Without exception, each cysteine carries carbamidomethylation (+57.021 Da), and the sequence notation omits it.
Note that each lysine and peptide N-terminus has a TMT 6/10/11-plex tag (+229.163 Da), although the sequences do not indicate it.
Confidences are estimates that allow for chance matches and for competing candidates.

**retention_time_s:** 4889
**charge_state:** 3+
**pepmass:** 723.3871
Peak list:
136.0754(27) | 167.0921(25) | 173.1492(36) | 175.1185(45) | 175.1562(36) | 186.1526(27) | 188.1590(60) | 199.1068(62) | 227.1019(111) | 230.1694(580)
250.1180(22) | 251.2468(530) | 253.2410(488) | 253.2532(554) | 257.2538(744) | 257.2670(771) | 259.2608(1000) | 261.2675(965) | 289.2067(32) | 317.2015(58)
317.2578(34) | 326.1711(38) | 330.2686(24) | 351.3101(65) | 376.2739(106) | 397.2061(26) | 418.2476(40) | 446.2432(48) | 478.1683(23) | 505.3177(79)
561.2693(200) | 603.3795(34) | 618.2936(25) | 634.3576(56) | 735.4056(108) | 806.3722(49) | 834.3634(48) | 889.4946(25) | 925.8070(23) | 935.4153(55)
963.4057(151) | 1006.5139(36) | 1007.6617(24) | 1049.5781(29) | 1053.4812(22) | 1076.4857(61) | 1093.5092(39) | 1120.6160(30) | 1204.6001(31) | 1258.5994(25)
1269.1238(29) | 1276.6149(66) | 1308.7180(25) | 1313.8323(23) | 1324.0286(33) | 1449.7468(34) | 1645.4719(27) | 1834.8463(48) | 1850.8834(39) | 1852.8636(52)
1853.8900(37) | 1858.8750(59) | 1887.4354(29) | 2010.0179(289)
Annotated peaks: 230.1694 (whole tag) | 561.2693 (b3) | 963.4057 (b7) | 735.4056 (y4) | 376.2739 (y1) | 505.3177 (y2) | 1076.4857 (b8) | 317.2015 (b1) | 634.3576 (y3) | 935.4153 (a7) | 806.3722 (a6) | 446.2432 (b2) | 834.3634 (b6) | 418.2476 (a2) | 603.3795 (y6 2+) | 289.2067 (a1) | 618.2936 (b4)
Hits: {"SEDGSEELKTEEK": "90%"}
PTMs: only the fixed ones
Elemental formula: C83[13C]12H157N18[15N]3O35
Calculated mass: 2167.1465 Da
Error: -3.2 ppm
Matched intensity: 20%
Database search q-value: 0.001
Protein: Membralin (MGAL_10B071816, A0A8B6FCQ7)
Order taken from the database: S5-E6

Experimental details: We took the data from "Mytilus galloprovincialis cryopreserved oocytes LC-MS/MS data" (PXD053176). In terms of species, the sample is from Mytilus galloprovincialis. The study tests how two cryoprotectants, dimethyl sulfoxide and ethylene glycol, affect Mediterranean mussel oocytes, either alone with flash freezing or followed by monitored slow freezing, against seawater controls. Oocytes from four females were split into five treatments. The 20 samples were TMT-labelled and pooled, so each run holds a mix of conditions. The sample: material: oocytes; multiplexed conditions: seawater control, DMSO 1.5 M, ethylene glycol 1.5 M, each cryoprotectant with flash freezing or monitored slow freezing; fraction: 1. Protease used: trypsin. Measurements were performed with LTQ Orbitrap Elite as the instrument.